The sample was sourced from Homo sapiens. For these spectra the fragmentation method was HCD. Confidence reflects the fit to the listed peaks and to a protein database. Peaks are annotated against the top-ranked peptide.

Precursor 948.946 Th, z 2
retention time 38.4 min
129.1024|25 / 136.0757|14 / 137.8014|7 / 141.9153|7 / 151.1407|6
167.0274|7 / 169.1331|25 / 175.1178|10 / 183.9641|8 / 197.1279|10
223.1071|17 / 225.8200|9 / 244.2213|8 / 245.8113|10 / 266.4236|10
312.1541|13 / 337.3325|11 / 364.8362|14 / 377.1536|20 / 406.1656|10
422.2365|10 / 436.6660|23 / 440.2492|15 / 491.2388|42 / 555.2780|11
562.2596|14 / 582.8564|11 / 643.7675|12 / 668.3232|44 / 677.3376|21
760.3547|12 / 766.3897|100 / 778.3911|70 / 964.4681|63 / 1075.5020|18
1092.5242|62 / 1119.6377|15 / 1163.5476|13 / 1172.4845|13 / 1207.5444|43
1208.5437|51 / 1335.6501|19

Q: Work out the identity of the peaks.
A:
  175.1178 y1 +R
  491.2388 y4 +ANM
  677.3376 y6 +SV
  778.3911 y7 +T
  964.4681 y8 +W
  1092.5242 y9 +Q
  1207.5444 y10 +D
  1335.6501 y11 +K
  668.3232 y11++
  766.3897 y13++ +PV
  562.2596 b5
  1075.5020 y9-NH3
  223.1071 a2
  169.1331 internal PV-CO
  197.1279 internal PV
  312.1541 internal DPV
  440.2492 internal DPVK
  136.0757 imm(Y)
  1208.5437 y10 isotope

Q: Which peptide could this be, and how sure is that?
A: SYDPVKDQWTSVANMR, probability 99%